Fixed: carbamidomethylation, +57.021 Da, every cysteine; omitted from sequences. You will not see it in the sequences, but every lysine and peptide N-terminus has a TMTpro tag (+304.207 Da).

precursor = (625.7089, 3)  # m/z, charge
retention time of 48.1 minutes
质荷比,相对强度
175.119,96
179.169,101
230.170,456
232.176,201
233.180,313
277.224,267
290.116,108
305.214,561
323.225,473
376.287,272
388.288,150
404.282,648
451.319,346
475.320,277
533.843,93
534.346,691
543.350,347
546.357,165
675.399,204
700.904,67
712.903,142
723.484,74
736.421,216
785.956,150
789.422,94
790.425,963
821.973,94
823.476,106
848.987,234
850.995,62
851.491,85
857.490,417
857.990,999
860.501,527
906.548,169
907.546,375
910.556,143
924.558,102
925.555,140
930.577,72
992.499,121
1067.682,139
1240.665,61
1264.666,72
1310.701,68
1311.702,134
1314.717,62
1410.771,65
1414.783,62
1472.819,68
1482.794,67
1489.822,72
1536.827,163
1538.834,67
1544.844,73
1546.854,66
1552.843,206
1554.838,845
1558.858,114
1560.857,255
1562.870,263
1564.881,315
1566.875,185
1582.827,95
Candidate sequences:
1. VAAEDW(ox)KK 0.90
Calculated monoisotopic mass: 1874.1083 Da
Share of listed intensity explained: 31%
Observed mass: 1874.105 Da
Stretches of unproven order: none
Identified fragments: 305.214 = intact tag, 376.287 = a1, 404.282 = b1, 451.319 = y1, 475.320 = b2, 543.350 = y3²⁺, 546.357 = b3, 675.399 = b4, 700.904 = y6²⁺, 712.903 = b7²⁺, 736.421 = y7²⁺, 790.425 = b5, 992.499 = b6, 1067.682 = y3-H2O

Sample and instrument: The material is from Homo sapiens. Protease used: trypsin. Recorded with HCD fragmentation (instrument: Orbitrap Exploris 480).